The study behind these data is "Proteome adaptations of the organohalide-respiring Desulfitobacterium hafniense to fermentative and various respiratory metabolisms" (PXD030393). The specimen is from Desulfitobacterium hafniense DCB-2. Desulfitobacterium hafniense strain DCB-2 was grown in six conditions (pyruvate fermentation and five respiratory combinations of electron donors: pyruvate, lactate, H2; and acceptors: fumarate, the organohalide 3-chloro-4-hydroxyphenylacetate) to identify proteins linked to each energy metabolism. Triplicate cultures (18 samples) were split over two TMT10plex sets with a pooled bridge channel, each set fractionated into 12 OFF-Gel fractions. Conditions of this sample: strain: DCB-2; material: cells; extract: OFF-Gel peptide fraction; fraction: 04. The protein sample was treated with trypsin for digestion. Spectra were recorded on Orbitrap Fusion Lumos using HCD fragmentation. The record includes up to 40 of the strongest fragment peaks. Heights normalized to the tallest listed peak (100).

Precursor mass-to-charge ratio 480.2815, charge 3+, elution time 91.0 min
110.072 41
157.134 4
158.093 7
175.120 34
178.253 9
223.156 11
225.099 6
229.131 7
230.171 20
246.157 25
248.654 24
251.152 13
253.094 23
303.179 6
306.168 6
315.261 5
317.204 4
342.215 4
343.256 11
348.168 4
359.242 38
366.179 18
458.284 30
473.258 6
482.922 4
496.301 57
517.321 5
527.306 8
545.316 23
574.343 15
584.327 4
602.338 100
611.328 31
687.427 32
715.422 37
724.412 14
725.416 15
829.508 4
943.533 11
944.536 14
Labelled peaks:
imm. H	110.072
y1-NH3	158.093
y1	175.120
internal HL-CO	223.156
internal DH-CO	225.099
y2-NH3	229.131
intact tag	230.171
y2	246.157
y4++	248.654
internal HL	251.152
internal DH	253.094
y5++	306.168
a1	315.261
y3-NH3	342.215
b1	343.256
y3	359.242
internal LDH	366.179
b2	458.284
y4	496.301
a3	517.321
b3-H2O	527.306
b3	545.316
a4	574.343
b4-H2O	584.327
b4	602.338
y5	611.328
a5	687.427
b5	715.422
y6	724.412
b7	943.533
First choice: [TMT6plex]-LDSGLLDHLAR (99%)
Share of listed intensity explained: 90% | Bond coverage: 10 of 10 | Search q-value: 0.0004 | Protein: Transcriptional regulator, AraC family (Dhaf_3983, B8FSY0) | Taxon: Desulfitobacterium hafniense | Residues the ladder does not order: none